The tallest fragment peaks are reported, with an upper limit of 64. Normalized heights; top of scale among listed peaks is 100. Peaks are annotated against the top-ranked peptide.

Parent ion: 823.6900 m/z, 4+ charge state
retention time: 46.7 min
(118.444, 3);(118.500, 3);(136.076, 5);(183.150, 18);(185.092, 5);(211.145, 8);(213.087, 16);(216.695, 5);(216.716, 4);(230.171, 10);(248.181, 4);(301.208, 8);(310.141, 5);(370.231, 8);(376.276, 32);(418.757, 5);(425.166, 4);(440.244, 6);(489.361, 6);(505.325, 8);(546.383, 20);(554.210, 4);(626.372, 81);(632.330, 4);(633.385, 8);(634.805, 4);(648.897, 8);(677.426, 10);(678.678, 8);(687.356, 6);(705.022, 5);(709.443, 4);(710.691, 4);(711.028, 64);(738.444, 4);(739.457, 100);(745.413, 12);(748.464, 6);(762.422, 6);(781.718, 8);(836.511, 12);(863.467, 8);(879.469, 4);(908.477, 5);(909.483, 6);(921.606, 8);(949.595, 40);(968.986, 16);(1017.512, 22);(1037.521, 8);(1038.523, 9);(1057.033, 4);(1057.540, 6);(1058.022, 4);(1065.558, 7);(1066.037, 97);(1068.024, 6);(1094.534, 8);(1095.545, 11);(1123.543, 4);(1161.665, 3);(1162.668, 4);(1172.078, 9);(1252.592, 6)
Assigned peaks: 376.276 (y1 +K(tmt)), 505.325 (y2 +E), 633.385 (y3 +Q), 762.422 (y4 +E), 863.467 (y5 +T), 1123.543 (y7 +ME), 1252.592 (y8 +E), 968.986 (y12 2+), 1017.512 (y13 2+ +P), 678.678 (y13 3+), 1066.037 (y14 2+ +P), 711.028 (y14 3+), 1172.078 (y16 2+ +PD), 781.718 (y16 3+), 301.208 (b1 +(tmt)-A), 626.372 (b4 +PLD), 739.457 (b5 +I), 836.511 (b6 +P), 949.595 (b7 +I), 1161.665 (b9 +PD), 1057.033 (y14-H2O 2+), 183.150 (int. PL-CO), 185.092 (int. PD-CO), 211.145 (int. PL), 213.087 (int. PD), 310.141 (int. PDP), 230.171 (whole tag), 1057.540 (y14-H2O 2+ iso1), 1162.668 (b9 iso1)
Candidate: (tmt)-APLDIPIPDPPPK(tmt)DDEMETEQEK(tmt) - almost certain, 99%
Mods: a TMT 6/10/11-plex tag on the N-terminus, a TMT 6/10/11-plex tag on K13 and a TMT 6/10/11-plex tag on K23; Theoretical neutral mass: 3290.7201 Da; Precursor mass error: +3.3 ppm; Explained intensity: 74%; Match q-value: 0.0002; Precursor neutral mass: 3290.731 Da; Stretches of unproven order: P2-D4, P8-D9, P12-D15, M17-E18

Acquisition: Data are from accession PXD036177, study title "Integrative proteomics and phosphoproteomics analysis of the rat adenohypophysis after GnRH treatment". Source organism: Rattus norvegicus. Sample details: material: adenohypophysis; multiplexed conditions: negative control and GnRH (gonadorelin) treated. The digest was prepared with trypsin. The measurements used Q Exactive HF as the mass spectrometer and HCD for fragmentation.